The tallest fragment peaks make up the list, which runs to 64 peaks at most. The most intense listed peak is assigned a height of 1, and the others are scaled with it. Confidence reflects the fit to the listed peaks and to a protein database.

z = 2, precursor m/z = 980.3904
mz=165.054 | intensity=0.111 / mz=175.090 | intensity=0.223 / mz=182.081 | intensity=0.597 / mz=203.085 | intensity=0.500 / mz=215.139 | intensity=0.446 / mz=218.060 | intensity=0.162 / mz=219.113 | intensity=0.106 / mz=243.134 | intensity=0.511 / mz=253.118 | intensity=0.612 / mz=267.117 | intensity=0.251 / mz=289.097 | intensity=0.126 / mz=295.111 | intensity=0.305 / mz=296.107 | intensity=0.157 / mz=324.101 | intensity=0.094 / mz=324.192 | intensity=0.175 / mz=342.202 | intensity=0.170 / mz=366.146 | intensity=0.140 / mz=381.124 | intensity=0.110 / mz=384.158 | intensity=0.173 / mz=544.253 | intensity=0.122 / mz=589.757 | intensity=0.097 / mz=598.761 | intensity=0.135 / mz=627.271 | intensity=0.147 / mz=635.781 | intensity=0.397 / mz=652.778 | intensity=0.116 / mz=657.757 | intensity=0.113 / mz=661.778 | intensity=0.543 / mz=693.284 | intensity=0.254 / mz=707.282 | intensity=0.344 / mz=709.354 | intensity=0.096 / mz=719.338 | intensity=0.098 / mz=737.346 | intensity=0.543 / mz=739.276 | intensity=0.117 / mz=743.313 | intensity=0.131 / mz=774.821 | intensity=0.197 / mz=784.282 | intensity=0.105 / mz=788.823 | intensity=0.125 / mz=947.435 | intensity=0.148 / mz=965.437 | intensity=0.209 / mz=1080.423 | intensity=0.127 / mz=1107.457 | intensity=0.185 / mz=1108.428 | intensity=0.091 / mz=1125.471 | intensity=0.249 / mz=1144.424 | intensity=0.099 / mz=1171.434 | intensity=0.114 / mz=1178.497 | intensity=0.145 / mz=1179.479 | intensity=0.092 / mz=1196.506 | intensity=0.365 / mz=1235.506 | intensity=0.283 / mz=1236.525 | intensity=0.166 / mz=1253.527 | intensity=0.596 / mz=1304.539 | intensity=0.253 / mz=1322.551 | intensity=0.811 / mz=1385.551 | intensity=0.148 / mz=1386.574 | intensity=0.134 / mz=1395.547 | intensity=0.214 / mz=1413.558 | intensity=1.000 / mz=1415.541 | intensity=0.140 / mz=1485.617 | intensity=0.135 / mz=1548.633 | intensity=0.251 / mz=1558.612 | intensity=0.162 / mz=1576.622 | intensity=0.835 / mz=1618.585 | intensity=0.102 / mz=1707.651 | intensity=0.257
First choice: ELVEEHPMC[Carbamidomethyl]AGC[Carbamidomethyl]YMAY
Probability correct: 99%
PTMs: carbamidomethylation on C9 and carbamidomethylation on C12 | Theoretical neutral mass: 1958.7671 Da | Precursor error: -0.4 ppm | Share of listed intensity explained: 68% | Bond coverage: 11 of 15 | Source protein: Ferredoxin oxidoreductase beta subunit (forB2, O67230) | Protein positions: 43-58 | Neutral mass: 1958.766 Da | Specificity: one end was not made by the enzyme | Stretches of unproven order: E1-L2, E4-H6, P7-M8
Assignments: b12+ at 1413.558 | b13+ at 1576.622 | y2+ at 253.118 | y1+ at 182.081 | b11+ at 1253.527 | b6+ at 737.346 | b2+ at 243.134 | int. MA at 203.085 | a2+ at 215.139 | b10+ at 1196.506 | b12++ at 707.282 | int. YM at 295.111 | b14+ at 1707.651 | a13+ at 1548.633 | int. YM-CO at 267.117 | b9+ at 1125.471 | int. MA-CO at 175.090 | b12-H2O+ at 1395.547 | b8+ at 965.437 | b9-H2O+ at 1107.457 | b3-H2O+ at 324.192 | y3+ at 384.158 | b3+ at 342.202 | b13-H2O+ at 1558.612 | int. GC[Carbamidomethyl] at 218.060 | int. C[Carbamidomethyl]Y-CO at 296.107 | b8-H2O+ at 947.435 | b11++ at 627.271 | b10-H2O+ at 1178.497 | y3-H2O+ at 366.146 | b10++ at 598.761 | int. C[Carbamidomethyl]AG at 289.097 | int. GC[Carbamidomethyl]Y at 381.124 | y13+ at 1618.585 | b6-H2O+ at 719.338 | b10-H2O++ at 589.757 | a6+ at 709.354 | int. C[Carbamidomethyl]Y at 324.101

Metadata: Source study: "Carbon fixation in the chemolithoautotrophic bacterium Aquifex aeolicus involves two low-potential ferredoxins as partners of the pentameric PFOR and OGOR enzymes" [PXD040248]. The sample comes from Aquifex aeolicus. Conditions of this sample: strain: VF5; material: cells; medium: SME mineral medium with thiosulfate under H2/CO2; time: late exponential phase; extract: total protein extract (5% SDS), S-Trap digestion. The digestion used trypsin. The peptide ions were fragmented by HCD; the mass spectrometer was Q Exactive.